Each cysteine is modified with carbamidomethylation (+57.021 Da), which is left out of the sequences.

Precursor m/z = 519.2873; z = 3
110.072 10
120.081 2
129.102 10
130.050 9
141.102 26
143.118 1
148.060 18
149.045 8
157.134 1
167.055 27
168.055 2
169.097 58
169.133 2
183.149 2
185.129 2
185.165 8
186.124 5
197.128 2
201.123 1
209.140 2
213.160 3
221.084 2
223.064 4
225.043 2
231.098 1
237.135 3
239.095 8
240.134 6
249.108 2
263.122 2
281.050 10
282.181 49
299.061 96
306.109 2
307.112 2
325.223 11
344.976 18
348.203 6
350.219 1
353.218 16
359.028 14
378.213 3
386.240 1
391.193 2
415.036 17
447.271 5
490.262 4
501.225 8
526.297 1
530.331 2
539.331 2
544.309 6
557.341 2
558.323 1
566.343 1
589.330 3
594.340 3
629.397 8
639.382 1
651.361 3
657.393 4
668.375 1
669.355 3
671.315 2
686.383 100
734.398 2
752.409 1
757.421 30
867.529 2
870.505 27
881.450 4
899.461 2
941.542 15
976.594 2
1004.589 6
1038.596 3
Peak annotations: y1 = 148.06 | y2 = 249.11 | y8 = 899.46 | b4 = 386.24 | b6 = 544.31 | b7 = 657.39 | b9 = 867.53 | b10 = 1004.59 | y1-H2O = 130.05 | y2-H2O = 231.10 | y6-H2O = 671.32 | y8-H2O = 881.45 | b6-H2O = 526.30 | b7-H2O = 639.38 | a2 = 129.10 | a7 = 629.40 | a10 = 976.59 | immonium H = 110.07 | immonium F = 120.08
Rank 1: VGKTTGIPIHVFGTE
Chance of being right: 90%
Mods: none; Mass error: -0.3 ppm; Bond coverage: 7 of 14; From protein: ATP-citrate synthase (ACLY, P53396); Organism: Homo sapiens; Neutral mass: 1554.840 Da

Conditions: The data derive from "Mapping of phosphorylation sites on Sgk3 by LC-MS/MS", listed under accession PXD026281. The sample comes from Homo sapiens. Recorded for this sample: strain: HEK 293T cells (expression host); material: purified recombinant Sgk3 protein; extract: GluC digest. Peptides were generated by digestion with Glu-C. What were the spectra measured on? Q Exactive. Charge deconvolution was applied to those fragments whose charge was readable.